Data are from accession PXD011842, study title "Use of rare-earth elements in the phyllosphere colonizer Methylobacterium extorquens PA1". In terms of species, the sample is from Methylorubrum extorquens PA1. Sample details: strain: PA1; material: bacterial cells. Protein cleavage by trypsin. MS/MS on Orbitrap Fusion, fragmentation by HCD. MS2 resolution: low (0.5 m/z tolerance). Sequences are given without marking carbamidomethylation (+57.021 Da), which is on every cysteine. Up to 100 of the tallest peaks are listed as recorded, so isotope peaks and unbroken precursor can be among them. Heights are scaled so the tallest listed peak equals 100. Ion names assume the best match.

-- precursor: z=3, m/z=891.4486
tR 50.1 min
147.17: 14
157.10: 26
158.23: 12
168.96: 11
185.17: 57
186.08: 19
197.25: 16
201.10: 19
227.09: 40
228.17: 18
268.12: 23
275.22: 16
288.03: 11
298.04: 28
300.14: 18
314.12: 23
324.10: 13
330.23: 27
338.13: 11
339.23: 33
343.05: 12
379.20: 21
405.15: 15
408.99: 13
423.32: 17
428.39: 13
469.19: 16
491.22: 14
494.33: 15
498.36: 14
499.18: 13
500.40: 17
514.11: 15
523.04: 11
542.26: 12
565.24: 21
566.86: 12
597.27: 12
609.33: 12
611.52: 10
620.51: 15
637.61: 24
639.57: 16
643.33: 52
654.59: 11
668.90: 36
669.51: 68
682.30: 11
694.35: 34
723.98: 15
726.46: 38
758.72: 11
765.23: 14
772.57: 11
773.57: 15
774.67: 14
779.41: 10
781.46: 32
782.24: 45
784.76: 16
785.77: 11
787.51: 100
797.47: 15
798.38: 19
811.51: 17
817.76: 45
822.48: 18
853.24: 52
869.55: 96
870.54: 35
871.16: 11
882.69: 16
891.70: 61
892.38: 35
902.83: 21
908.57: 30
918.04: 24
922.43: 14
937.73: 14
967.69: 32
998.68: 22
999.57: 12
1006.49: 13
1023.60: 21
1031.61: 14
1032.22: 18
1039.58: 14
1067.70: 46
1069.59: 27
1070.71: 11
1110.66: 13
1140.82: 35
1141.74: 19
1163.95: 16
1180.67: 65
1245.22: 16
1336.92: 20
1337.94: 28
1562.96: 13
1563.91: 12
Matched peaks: 147.17 = y1, 157.10 = a2, 185.17 = b2, 275.22 = y2, 314.12 = b3, 620.51 = y12²⁺, 643.33 = y6, 668.90 = y13²⁺ or b13²⁺, 772.57 = y7, 782.24 = y15²⁺, 787.51 = y23³⁺, 817.76 = y16²⁺, 853.24 = y17²⁺, 869.55 = y8, 870.54 = y8+i, 902.83 = b18²⁺, 998.68 = y9, 999.57 = y9+i, 1031.61 = y20²⁺, 1039.58 = b10, 1069.59 = y10, 1070.71 = y10+i, 1110.66 = b11, 1140.82 = y11, 1141.74 = y11+i, 1336.92 = y13 or b13, 1562.96 = y15, 1563.91 = y15+i
Best hit: IAEPEAEVEAAPEPVAAEPEPAAEKK
Chance of being right: 99%
Modified residues: none; Molecular formula: C117H186N28O43; Precursor error: +0.4 ppm; Bond coverage: 15 of 25; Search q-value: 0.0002; Source protein: MucR family transcriptional regulator (BK022_13620, A0A1S1P548); Protein's organism: Methylorubrum extorquens; Residues the ladder does not order: I1-A2, P4-A6, E7-E9, P12-P14, P21-E24